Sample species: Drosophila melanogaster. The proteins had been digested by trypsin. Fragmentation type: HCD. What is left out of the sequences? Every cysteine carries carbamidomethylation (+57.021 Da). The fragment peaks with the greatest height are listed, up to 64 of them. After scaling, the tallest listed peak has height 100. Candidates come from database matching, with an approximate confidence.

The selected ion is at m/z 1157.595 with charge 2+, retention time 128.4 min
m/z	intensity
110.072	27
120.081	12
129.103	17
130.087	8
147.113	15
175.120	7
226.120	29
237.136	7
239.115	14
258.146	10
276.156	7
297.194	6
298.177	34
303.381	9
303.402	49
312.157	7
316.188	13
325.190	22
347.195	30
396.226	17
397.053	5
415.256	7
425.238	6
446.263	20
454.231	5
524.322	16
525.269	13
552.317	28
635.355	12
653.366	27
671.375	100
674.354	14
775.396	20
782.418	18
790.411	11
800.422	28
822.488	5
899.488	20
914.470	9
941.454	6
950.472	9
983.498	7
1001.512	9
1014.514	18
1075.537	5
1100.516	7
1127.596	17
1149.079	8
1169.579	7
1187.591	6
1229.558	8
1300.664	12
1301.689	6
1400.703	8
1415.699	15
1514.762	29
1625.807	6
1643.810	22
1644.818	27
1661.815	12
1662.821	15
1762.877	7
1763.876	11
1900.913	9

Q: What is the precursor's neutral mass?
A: Applying (m/z − 1.00728) × 2 yields 2313.175 Da.

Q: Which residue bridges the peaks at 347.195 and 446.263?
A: The residue matching the gap of 99.068 is valine (V), residue mass 99.068.

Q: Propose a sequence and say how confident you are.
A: TTLVHTFNSWLDVEPQVAEK - firm, 99%

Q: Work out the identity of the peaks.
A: Imm-H (110.07) | Imm-F (120.08) | y1-H2O (129.10) | y1-NH3 (130.09) | y1 (147.11) | internal PQ (226.12) | internal VH (237.14) | internal HT (239.12) | y2-H2O (258.15) | y2 (276.16) | b3-H2O (298.18) | b3 (316.19) | internal PQV (325.19) | y3 (347.20) | internal PQVA (396.23) | b4 (415.26) | y4 (446.26) | internal VEPQ (454.23) | a5 (524.32) | internal PQVAE (525.27) | b5 (552.32) | b6-H2O (635.36) | b6 (653.37) | y6 (671.38) | b7-H2O (782.42) | b7 (800.42) | y8 (899.49) | b8 (914.47) | y16-H2O++ (941.45) | y16++ (950.47) | b9-H2O (983.50) | b9 (1001.51) | y9 (1014.51) | b19-H2O++ (1075.54) | y10 (1127.60) | parent-NH3++ (1149.08) | b10-H2O (1169.58) | b10 (1187.59) | b11 (1300.66) | y12 (1400.70) | b12 (1415.70) | b13 (1514.76) | b14-H2O (1625.81) | b14 (1643.81) | y14-NH3 (1644.82) | y14 (1661.82) | y14 isotope (1662.82) | y15 (1762.88) | y15 isotope (1763.88)

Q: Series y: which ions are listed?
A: y1, y2, y3, y4, y6, y8, y9, y10, y12, y14, y15 and y16.